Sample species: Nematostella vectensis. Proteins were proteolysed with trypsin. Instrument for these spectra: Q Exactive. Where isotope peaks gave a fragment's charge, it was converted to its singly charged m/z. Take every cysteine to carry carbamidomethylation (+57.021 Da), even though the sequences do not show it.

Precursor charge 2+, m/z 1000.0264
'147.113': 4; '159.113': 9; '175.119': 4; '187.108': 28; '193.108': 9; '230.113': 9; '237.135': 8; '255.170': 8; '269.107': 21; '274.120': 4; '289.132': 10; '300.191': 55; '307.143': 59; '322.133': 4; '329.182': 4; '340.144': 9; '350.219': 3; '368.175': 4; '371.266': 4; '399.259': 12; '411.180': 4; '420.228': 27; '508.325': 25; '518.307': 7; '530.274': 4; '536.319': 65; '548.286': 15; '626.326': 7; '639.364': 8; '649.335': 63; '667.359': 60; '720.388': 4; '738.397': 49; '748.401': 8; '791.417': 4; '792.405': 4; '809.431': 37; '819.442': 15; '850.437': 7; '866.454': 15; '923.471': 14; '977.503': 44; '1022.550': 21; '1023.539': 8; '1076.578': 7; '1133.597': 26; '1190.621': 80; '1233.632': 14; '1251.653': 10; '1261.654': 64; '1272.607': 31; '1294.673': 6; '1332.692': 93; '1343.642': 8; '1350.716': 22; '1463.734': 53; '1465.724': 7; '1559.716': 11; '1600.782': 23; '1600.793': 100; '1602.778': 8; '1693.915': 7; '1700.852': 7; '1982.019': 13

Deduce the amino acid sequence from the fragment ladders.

The 2+ precursor ion, m/z 1000.0264, has neutral mass 1998.038 Da.

Start at 19.018 (water plus a proton) and follow the y series from the C-terminus:
y1 147.113: +128.095 = K
y2 307.143: +160.030 = C(+57.02)
y3 420.228: +113.085 = L/I
y4 548.286: +128.058 = Q
y5 649.335: +101.049 = T
y6 748.401: +99.066 = V
y7 819.442: +71.041 = A
y9 977.503: +158.061 = a gap that fits A + S, or G + T (order open)
y10 1076.578: +99.075 = V
y11 1133.597: +57.019 = G
y12 1190.621: +57.024 = G
y13 1261.654: +71.033 = A
y14 1332.692: +71.038 = A
y15 1463.734: +131.042 = M
y16 1600.793: +137.059 = H
Remainder from the last y ion to MH+: 398.25 = residues not identified by this step

b ladder (N-terminus first), start = proton (1.007):
b2 187.108: +186.101 = a gap that fits S + V (order open)
b3 300.191: +113.083 = L/I
b4 399.259: +99.068 = V
b5 536.319: +137.060 = H
b6 667.359: +131.040 = M
b7 738.397: +71.038 = A
b8 809.431: +71.034 = A
b9 866.454: +57.023 = G
b10 923.471: +57.017 = G
b11 1022.550: +99.079 = V
b(n) 1251.653: +229.103 = a gap that fits Q + T (order open)
b(n) 1350.716: +99.063 = V

That gives <gap 186.101>LVHMAAGGV<gap 158.061>AVTQLCK; these steps do not settle the rest. L = Leu or Ile.

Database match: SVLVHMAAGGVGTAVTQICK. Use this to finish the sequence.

The gap of 186.101 is SV, calculated 186.100.
The gap of 158.061 is GT, calculated 158.069.
Peptide mass: 1998.039 Da (calculated).

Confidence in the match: confident, 99%
Ion assignments: 1600.793 is y16 | 1332.692 is y14 | 1190.621 is y12 | 536.319 is b5 | 1261.654 is y13 | 649.335 is y5 | 667.359 is b6 | 307.143 is y2 | 300.191 is b3 | 1463.734 is y15 | 738.397 is b7 | 977.503 is y9 | 809.431 is b8 | 187.108 is b2 | 420.228 is y3 | 1133.597 is y11 | 508.325 is a5 | 1350.716 is b15 | 269.107 is int HM | 1022.550 is b11 | 819.442 is y7 | 866.454 is b9 | 548.286 is y4 | 923.471 is b10 | 1233.632 is b14-H2O | 399.259 is b4 | 289.132 is y2-H2O | 1251.653 is b14 | 230.113 is int TQ | 159.113 is a2 | 340.144 is int HMA | 748.401 is y6 | 639.364 is a6 | 237.135 is int VH | 518.307 is b5-H2O | 1076.578 is y10 | 850.437 is y17++ | 626.326 is b14++ | 411.180 is int HMAA | 329.182 is int VTQ | 720.388 is b7-H2O | 274.120 is int IC | 791.417 is b8-H2O | 147.113 is y1 | 530.274 is y10-NH3++ | 371.266 is a4 | 368.175 is int VHM | 350.219 is int LVH